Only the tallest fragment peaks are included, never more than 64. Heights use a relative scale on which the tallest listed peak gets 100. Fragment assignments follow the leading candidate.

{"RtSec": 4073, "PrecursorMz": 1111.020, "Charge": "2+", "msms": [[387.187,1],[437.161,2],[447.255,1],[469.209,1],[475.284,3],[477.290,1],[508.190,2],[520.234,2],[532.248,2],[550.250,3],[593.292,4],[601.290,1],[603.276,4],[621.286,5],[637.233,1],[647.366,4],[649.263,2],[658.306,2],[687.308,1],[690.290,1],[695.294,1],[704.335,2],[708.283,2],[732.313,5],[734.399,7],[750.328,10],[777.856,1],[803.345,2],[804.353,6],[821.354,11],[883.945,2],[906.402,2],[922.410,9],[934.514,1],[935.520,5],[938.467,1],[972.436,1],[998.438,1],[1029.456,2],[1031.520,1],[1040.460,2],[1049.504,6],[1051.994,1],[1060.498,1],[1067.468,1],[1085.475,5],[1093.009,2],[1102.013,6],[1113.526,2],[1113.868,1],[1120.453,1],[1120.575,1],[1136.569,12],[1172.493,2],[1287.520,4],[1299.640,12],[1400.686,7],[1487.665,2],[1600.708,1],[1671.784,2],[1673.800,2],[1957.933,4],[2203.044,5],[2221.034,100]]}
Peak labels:
| m/z | ion |
|---|---|
| 475.284 | y4 |
| 647.366 | y6 +TA |
| 734.399 | y7 +S |
| 934.514 | y9 +SL |
| 1136.569 | y11 +SD |
| 1299.640 | y12 +Y |
| 1400.686 | y13 +T |
| 1671.784 | y16 +AEA |
| 1060.498 | y20++ |
| 437.161 | b4 |
| 550.250 | b5 +I |
| 621.286 | b6 +A |
| 750.328 | b7 +E |
| 821.354 | b8 +A |
| 922.410 | b9 +T |
| 1085.475 | b10 +Y |
| 1172.493 | b11 +S |
| 1287.520 | b12 +D |
| 1487.665 | b14 +SL |
| 1031.520 | y10-H2O |
| 883.945 | y17-H2O++ |
| 1051.994 | y20-NH3++ |
| 532.248 | b5-H2O |
| 603.276 | b6-H2O |
| 732.313 | b7-H2O |
| 803.345 | b8-H2O |
| 1067.468 | b10-H2O |
| 593.292 | a6 |
| 1102.013 | parent-H2O++ |
| 2221.034 | parent |
Rank 1: TYGDIAEATYSDSLSTANTLK (99%)
PTMs: none
Molecular formula: C95H149N23O38
Intensity explained: 76%
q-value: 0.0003
Precursor neutral mass: 2220.025 Da
Order not shown by the fragments: Y2-D4, S13-L14, T16-A17, N18-K21

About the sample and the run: The digesting enzyme was trypsin. MS instrument: timsTOF Pro.